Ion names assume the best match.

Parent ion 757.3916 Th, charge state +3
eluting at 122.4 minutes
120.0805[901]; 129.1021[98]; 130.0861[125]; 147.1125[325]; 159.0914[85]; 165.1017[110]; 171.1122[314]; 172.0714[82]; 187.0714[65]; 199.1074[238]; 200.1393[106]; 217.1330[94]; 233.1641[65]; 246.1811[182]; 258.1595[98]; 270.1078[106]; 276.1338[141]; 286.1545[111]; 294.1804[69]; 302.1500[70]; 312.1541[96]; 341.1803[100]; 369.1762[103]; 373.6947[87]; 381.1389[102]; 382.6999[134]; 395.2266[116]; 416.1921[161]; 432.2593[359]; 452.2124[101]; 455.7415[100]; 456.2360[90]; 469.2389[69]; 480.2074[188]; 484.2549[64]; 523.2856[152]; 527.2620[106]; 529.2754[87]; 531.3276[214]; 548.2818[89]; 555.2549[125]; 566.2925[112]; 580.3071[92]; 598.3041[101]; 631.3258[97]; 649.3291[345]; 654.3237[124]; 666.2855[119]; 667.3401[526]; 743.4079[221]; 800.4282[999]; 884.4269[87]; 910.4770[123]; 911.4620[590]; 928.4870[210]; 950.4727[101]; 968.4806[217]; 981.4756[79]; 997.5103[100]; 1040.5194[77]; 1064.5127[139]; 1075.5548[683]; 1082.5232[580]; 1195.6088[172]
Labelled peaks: 147.1125 -> y1 +K, 246.1811 -> y2 +V, 432.2593 -> y3 +W, 531.3276 -> y4 +V, 743.4079 -> y6 +PD, 800.4282 -> y7 +G, 928.4870 -> y8 +Q, 1075.5548 -> y9 +F, 199.1074 -> b2 +TP, 395.2266 -> b4 +PV, 523.2856 -> b6 +GA, 580.3071 -> b7 +G, 667.3401 -> b8 +S, 911.4620 -> b10 +PF, 968.4806 -> b11 +G, 1082.5232 -> b12 +N, 1195.6088 -> b13 +I, 129.1021 -> y1-H2O, 130.0861 -> y1-NH3, 910.4770 -> y8-H2O, 455.7415 -> y8-H2O²⁺, 456.2360 -> y8-NH3²⁺, 529.2754 -> y9-H2O²⁺, 649.3291 -> b8-H2O, 950.4727 -> b11-H2O, 1064.5127 -> b12-H2O, 171.1122 -> a2, 172.0714 -> GN internal, 258.1595 -> VW-CO internal, 270.1078 -> GPD internal, 276.1338 -> FQ internal, 286.1545 -> VW internal, 294.1804 -> PPV internal, 302.1500 -> PFG internal, 312.1541 -> PDV internal, 369.1762 -> GPDV internal, 416.1921 -> PFGN internal, 469.2389 -> PVGAGS internal, 120.0805 -> Imm-F, 159.0914 -> Imm-W
Proposed sequence: TPPVGAGSPFGNIFQGPDVWVK (fairly high, 95%); else PTPVGAGSPFGNIFQGPDVWVK (very low, 5%)
PTMs: none | Formula: C107H156N26O29 | Error: -0.1 ppm | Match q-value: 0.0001 | Source protein: STI1 domain-containing protein (AXG93_2953s1090, A0A176WLB3) | Protein's organism: Marchantia polymorpha | Order not shown by the fragments: T1-P2, P3-V4, G5-A6, P9-F10, P17-D18

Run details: The material is from Marchantia polymorpha. The proteins had been digested by trypsin. Precursors were fragmented using HCD; instrument: Orbitrap Exploris 480.